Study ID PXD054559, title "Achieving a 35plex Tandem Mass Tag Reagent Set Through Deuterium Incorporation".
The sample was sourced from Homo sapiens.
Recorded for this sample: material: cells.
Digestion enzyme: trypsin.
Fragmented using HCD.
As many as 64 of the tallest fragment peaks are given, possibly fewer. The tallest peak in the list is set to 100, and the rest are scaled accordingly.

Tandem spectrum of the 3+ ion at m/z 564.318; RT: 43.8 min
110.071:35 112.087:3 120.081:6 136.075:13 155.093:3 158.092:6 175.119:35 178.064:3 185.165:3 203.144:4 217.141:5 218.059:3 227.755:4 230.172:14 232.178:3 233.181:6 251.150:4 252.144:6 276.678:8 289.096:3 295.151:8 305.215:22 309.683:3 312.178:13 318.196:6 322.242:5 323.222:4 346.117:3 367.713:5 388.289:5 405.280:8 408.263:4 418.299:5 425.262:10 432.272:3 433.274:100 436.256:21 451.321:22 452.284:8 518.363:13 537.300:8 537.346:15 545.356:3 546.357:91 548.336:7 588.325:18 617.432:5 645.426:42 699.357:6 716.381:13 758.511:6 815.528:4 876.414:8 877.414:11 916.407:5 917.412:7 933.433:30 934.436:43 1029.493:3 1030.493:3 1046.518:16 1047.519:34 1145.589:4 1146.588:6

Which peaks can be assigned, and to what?
- 175.119: y1 +R
- 312.178: y2 +H
- 425.262: y3 +L
- 588.325: y4 +Y
- 716.381: y5 +Q
- 876.414: y6 +C[Carbamidomethyl]
- 933.433: y7 +G
- 1046.518: y8 +L
- 1145.589: y9 +V
- 433.274: b1 +[TMTpro]-Q
- 546.357: b2 +I
- 645.426: b3 +V
- 758.511: b4 +L
- 815.528: b5 +G
- 158.092: y1-NH3
- 295.151: y2-NH3
- 699.357: y5-NH3
- 916.407: y7-NH3
- 1029.493: y8-NH3
- 405.280: a1
- 518.363: a2
- 617.432: a3
- 218.059: internal-GC[Carbamidomethyl]
- 251.150: internal-LH
- 289.096: internal-C[Carbamidomethyl]Q
- 346.117: internal-GC[Carbamidomethyl]Q
- 110.071: imm. H
- 112.087: imm. R-NH3
- 136.075: imm. Y
- 305.215: whole tag
- 1030.493: y8-NH3 isotope
- 1146.588: y9 isotope

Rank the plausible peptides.
[TMTpro]-QIVLGC[Carbamidomethyl]QYLHR
Confidence: 99%

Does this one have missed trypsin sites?
It has none.

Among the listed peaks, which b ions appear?
b1, b2, b3, b4 and b5.

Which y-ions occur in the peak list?
y1, y2, y3, y4, y5, y6, y7, y8 and y9.

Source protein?
Serine/threonine-protein kinase PLK1 (PLK1, P53350), residues 159 to 169.